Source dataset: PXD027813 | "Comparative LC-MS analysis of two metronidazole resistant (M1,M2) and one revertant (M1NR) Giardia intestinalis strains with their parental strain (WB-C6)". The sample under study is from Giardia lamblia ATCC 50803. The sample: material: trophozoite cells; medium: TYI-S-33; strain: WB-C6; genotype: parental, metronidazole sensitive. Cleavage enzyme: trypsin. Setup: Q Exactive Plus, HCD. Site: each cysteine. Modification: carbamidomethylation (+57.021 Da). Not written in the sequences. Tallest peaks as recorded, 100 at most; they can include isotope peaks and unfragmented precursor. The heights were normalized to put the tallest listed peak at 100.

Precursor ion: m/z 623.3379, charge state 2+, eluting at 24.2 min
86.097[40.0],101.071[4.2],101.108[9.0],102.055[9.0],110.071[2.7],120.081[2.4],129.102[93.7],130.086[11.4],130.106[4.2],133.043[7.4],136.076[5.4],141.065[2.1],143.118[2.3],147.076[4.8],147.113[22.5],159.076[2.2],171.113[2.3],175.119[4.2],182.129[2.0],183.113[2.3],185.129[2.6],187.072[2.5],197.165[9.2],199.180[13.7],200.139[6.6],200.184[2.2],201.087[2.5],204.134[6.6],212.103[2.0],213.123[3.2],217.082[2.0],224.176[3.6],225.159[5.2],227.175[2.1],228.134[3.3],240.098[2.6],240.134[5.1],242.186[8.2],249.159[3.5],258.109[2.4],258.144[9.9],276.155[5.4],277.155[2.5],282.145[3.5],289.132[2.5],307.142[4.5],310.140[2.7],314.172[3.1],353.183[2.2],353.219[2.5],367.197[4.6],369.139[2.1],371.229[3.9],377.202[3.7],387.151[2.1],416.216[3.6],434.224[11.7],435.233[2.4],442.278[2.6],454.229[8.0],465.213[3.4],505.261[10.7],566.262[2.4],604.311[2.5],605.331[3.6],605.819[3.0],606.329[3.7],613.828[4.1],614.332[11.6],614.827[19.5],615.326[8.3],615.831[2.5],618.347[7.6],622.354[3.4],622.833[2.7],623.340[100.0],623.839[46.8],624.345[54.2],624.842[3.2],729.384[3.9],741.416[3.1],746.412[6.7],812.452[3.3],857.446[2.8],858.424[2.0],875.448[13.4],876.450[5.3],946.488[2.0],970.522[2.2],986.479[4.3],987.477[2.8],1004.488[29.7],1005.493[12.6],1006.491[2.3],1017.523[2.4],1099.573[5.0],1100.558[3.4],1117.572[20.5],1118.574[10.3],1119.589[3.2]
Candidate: KLEEQLAGTEK 99%
PTMs: none
Calculated mass: 1244.6612 Da
Precursor error: +0.0 ppm
Bonds covered: 10 of 10
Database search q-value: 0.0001
Taxon: Giardia intestinalis
Fragment matches: 623.340 -> precursor^2+ | 129.102 -> y1-18 | 624.345 -> precursor^2+ 13C2 | 623.839 -> precursor^2+ 13C | 86.097 -> immonium L/I | 1004.488 -> y9 | 147.113 -> y1 | 1117.572 -> y10 | 614.827 -> precursor-17^2+ | 875.448 -> y8 | 1005.493 -> y9 13C | 434.224 -> y4 | 614.332 -> precursor-18^2+ | 130.086 -> y1-17 | 505.261 -> y5 | 1118.574 -> y10 13C | 258.144 -> y2-18 | 102.055 -> immonium E | 101.108 -> a1 | 615.326 -> precursor-17^2+ 13C | 242.186 -> b2 | 618.347 -> y6 | 746.412 -> y7 | 276.155 -> y2 | 876.450 -> y8 13C | 225.159 -> b2-17 | 1099.573 -> b10 | 986.479 -> y9-18 | 101.071 -> immonium Q | 130.106 -> y1-18 13C | 729.384 -> y7-17 | 371.229 -> b3 | 377.202 -> y3 | 224.176 -> b2-18 | 416.216 -> y4-18 | 1100.558 -> y10-17 | 812.452 -> b7 | 624.842 -> precursor^2+ 13C3 | 741.416 -> b6 | 857.446 -> y8-18 | 987.477 -> y9-18 13C | 240.098 -> int. EQ-18 | 185.129 -> int. LA | 353.219 -> b3-18 | 615.831 -> precursor-17^2+ 13C2 | 258.109 -> int. EQ | 1006.491 -> y9 13C2 | 970.522 -> b9 | 159.076 -> int. GT | 387.151 -> int. EEQ | 369.139 -> int. EEQ-18 | 141.065 -> int. GT-18 | 858.424 -> y8-17